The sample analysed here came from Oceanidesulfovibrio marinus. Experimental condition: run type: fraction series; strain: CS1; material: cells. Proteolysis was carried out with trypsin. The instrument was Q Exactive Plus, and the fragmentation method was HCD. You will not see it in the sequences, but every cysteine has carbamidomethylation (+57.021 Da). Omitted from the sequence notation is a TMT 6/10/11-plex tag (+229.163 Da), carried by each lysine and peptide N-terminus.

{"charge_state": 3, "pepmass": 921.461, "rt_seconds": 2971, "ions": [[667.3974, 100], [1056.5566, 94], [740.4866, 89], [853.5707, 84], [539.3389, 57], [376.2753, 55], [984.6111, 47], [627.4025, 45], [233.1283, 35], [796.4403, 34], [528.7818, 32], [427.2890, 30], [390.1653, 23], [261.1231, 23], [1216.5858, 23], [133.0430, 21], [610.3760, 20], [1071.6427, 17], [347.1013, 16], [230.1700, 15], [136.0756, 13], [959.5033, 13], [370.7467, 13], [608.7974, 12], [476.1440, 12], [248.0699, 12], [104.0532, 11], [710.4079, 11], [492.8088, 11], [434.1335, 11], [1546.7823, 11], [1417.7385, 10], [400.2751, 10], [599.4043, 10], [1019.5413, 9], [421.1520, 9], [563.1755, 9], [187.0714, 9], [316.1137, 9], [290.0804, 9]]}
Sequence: GIGGIIIMSCGEECPYEGAYK, confident
Mods: only the fixed ones | Formula: C115[13C]8H194N26[15N]2O37S3 | Theoretical neutral mass: 2761.3531 Da | Explained intensity: 92% | Taxon: Oceanidesulfovibrio marinus | Neutral mass: 2761.361 Da
Peaks accounted for: 104.0532 is Imm-M, 133.0430 is Imm-C(cam), 136.0756 is Imm-Y, 187.0714 is GE internal, 230.1700 is intact tag, 233.1283 is PY-28 internal, 248.0699 is SC internal, 261.1231 is PY internal, 290.0804 is EC internal, 316.1137 is GEE internal, 347.1013 is CGE internal, 376.2753 is y1, 390.1653 is PYE internal, 400.2751 is b2, 421.1520 is CPY internal, 434.1335 is SCGE internal, 476.1440 is CGEE internal, 528.7818 is y7^2+, 539.3389 is y2, 599.4043 is a5, 608.7974 is y8^2+, 610.3760 is y3, 627.4025 is b5, 667.3974 is y4, 740.4866 is b6, 796.4403 is y5, 853.5707 is b7, 959.5033 is y6, 984.6111 is b8, 1056.5566 is y7, 1071.6427 is b9, 1216.5858 is y8, 1417.7385 is b12, 1546.7823 is b13